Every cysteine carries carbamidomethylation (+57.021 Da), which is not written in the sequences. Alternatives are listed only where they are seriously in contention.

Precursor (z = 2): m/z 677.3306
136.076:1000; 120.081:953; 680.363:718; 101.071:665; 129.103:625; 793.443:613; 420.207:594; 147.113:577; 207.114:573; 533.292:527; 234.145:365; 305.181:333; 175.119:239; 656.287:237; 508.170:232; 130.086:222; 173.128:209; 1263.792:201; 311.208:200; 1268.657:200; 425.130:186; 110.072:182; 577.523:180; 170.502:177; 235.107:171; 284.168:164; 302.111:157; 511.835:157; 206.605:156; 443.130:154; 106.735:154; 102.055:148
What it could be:
  QDDTTLFIDASK | 99%
Elemental formula: C58H92N14O23
Precursor mass error: +0.5 ppm
Backbone bonds with an ion: 7 of 11
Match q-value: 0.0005
Neutral mass: 1352.647 Da
Order taken from the database: Q1-T5
Peak identities:
147.11 y(1)
234.15 y(2)
305.18 y(3)
420.21 y(4)
533.29 y(5)
680.36 y(6)
793.44 y(7)
129.10 y(1)-H2O
130.09 y(1)-NH3
656.29 b(6)-H2O
101.07 a(1)
120.08 imm. F

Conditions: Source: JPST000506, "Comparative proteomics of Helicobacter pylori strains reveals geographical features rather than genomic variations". Proteins were cut into peptides with trypsin.